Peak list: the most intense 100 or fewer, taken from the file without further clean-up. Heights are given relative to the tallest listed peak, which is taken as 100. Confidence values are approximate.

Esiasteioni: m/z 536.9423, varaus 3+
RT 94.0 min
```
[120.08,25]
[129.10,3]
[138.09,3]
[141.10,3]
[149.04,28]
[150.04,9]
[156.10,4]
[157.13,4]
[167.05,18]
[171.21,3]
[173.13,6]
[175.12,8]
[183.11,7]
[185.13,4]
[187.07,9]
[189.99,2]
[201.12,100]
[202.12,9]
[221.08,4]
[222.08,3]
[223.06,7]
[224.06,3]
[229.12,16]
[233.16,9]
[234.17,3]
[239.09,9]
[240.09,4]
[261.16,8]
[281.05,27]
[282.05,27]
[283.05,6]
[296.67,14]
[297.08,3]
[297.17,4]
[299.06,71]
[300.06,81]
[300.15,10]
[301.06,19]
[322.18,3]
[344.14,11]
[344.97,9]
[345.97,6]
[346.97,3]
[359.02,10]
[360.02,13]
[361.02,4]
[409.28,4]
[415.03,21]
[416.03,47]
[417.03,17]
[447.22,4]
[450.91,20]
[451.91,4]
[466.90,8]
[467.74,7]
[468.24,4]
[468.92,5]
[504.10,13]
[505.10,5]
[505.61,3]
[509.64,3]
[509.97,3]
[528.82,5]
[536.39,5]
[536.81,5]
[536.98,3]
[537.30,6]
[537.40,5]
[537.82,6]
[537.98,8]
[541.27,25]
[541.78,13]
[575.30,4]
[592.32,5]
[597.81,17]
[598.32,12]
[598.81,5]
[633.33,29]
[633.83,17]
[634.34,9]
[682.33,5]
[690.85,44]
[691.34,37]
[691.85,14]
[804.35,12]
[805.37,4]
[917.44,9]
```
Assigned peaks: 120.08 (Imm-F) | 175.12 (y1) | 201.12 (a2) | 202.12 (a2 M+1) | 229.12 (b2) | 296.67 (y4^2) | 300.15 (internal-LDA) | 322.18 (y2) | 344.14 (b3) | 447.22 (internal-DALF) | 467.74 (y7^2) | 468.24 (y7^2 M+1) | 541.27 (y8^2) | 541.78 (y8^2 M+1) | 575.30 (y4-NH3) | 592.32 (y4) | 597.81 (y9^2) | 598.32 (y9^2 M+1) | 598.81 (y9^2 M+2) | 633.33 (y10^2) | 633.83 (y10^2 M+1) | 682.33 (y11-NH3^2) | 690.85 (y11^2) | 691.34 (y11^2 M+1) | 691.85 (y11^2 M+2) | 917.44 (y7-NH3)
Sequence: DLDALFLNDNRFR (0.99)
Mods: none; Molecular formula: C71H109N21O22; Monoisotopic mass: 1607.8056 Da; Backbone bonds with an ion: 8 of 12; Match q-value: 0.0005; Residues the ladder does not order: D1-L2, L7-D9, N10-R11

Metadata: Conditions of this sample: organism: Nicotiana benthamiana. For digestion, trypsin was used. Fragment spectra were generated by HCD and measured on Orbitrap Exploris 480.